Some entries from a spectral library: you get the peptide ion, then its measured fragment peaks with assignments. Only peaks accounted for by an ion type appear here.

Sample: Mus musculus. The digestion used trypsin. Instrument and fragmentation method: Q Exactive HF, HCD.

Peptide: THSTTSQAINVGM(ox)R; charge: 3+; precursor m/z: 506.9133
[
'158.092' '18' (y1-NH3)
'175.119' '56' (y1)
'239.113' '41' (b2)
'298.150' '13' (a3)
'315.177' '36' (y3-CH4SO)
'326.146' '15' (b3)
'379.176' '34' (y3)
'414.243' '31' (y4-CH4SO)
'427.191' '7' (b4)
'478.243' '18' (y4)
'510.230' '15' (b5-H2O)
'528.291' '100' (y5-CH4SO)
'592.284' '47' (y5)
'597.260' '15' (b6-H2O)
'615.272' '7' (b6)
'641.372' '22' (y6-CH4SO)
'712.406' '24' (y7-CH4SO)
'725.314' '20' (b7-H2O)
'743.326' '22' (b7)
'814.364' '36' (b8)
]
Estimated probability: 99%

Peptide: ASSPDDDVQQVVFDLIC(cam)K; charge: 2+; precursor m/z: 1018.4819
[
'120.080' '6' (immonium F)
'129.102' '9' (y1-H2O)
'130.086' '9' (y1-NH3)
'147.112' '6' (y1)
'185.094' '8' (internal SP)
'213.087' '9' (internal PD)
'228.098' '9' (b3-H2O)
'290.117' '8' (y2-NH3)
'307.142' '100' (y2)
'328.114' '33' (internal PDD)
'356.193' '8' (internal VQQ)
'420.227' '32' (y3)
'443.137' '59' (internal PDDD)
'533.309' '37' (y4)
'542.207' '20' (internal PDDDV)
'648.337' '11' (y5)
'795.405' '32' (y6)
'894.478' '44' (y7)
'993.544' '13' (y8)
'1121.600' '12' (y9)
'1232.636' '8' (y10-NH3)
'1249.651' '24' (y10)
]
Estimated probability: 99%